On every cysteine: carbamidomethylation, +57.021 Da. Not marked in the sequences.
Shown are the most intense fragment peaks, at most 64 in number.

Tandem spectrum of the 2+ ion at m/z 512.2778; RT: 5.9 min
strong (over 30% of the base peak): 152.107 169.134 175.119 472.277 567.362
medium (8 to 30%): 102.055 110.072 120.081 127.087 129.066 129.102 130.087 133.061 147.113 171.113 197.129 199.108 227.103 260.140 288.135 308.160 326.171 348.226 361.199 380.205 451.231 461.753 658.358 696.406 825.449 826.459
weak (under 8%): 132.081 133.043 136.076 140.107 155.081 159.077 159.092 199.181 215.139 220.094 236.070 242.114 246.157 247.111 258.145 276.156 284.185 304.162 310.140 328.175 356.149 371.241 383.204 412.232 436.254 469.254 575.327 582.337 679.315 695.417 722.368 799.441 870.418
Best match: TPEEPVK(+68.03)R
Probability: 0.99
Molecular formula: C45H74N12O15
Theoretical neutral mass: 1022.5397 Da
Protein match: ECA polysaccharide chain length modulation protein (wzzE, P0AG01)
Location: 310-317
Neutral mass: 1022.541 Da
Identified fragments: y4 567.362, y1 175.119, y6 isotope 826.459, y6 825.449, y5 696.406, b2 199.108, y7 2+ 461.753, internal EPV-H2O 308.160, a2 171.113, internal EPV 326.171, immonium E 102.055, internal PEE 356.149, y4 2+ 284.185, y2 371.241, b3-H2O 310.140

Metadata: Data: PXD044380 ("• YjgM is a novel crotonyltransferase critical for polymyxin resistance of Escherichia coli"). Species: Escherichia coli. Sample conditions: material: whole-cell protein; genotype: wild type; extract: crotonyl-lysine peptide enrichment. Protein cleavage by trypsin. Tandem mass spectra were obtained on Q Exactive by means of HCD fragmentation.